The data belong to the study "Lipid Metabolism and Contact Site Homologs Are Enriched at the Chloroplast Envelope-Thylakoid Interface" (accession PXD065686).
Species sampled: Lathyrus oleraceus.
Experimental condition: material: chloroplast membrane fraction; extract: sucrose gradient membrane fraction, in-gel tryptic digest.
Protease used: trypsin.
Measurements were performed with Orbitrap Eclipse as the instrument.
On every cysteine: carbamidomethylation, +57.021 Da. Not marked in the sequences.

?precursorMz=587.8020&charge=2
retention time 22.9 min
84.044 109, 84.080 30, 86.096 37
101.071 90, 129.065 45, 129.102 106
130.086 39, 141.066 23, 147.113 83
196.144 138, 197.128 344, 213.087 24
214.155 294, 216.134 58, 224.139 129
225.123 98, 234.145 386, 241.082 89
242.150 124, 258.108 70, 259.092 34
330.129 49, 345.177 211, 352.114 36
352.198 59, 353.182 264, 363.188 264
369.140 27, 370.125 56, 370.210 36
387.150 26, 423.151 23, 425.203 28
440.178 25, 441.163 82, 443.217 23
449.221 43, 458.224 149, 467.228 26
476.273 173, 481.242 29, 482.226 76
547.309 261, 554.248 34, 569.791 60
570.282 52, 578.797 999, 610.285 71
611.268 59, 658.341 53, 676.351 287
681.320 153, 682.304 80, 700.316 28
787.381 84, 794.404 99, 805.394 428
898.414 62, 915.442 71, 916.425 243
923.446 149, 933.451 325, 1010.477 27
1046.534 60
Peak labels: 84.044: E-H2O immonium, 84.080: K-NH3 immonium, 86.096: L/I immonium, 101.071: a1, 129.102: y1-H2O, 130.086: y1-NH3, 147.113: y1, 214.155: a2, 216.134: y2-H2O, 224.139: b2-H2O, 225.123: b2-NH3, 234.145: y2, 241.082: int. EE-H2O, 242.150: b2, 258.108: int. QE, 259.092: int. EE, 330.129: int. EEA, 345.177: y3-H2O, 352.198: b3-H2O, 353.182: b3-NH3, 363.188: y3, 369.140: int. QEE-H2O, 370.210: b3, 387.150: int. QEE, 443.217: int. EEAI, 458.224: y8-H2O++, 467.228: y8++, 476.273: y4, 481.242: b4-H2O, 482.226: b4-NH3, 547.309: y5, 578.797: prec-H2O++, 610.285: b5-H2O, 611.268: b5-NH3, 658.341: y6-H2O, 676.351: y6, 681.320: b6-H2O, 682.304: b6-NH3, 787.381: y7-H2O, 794.404: b7-H2O, 805.394: y7, 915.442: y8-H2O, 916.425: y8-NH3, 923.446: b8-H2O, 933.451: y8, 1010.477: b9-H2O, 1046.534: y9
Proposed peptide: QLQEEAIESK [0.99]
Modifications: none | Chemical formula: C49H83N13O20 | Theoretical neutral mass: 1173.5877 Da | Precursor error: +1.5 ppm | Backbone bonds with an ion: 9 of 9 | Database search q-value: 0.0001 | Protein: GYF domain-containing protein (KIW84_076767, A0A9D4VXE0) | Organism: Pisum sativum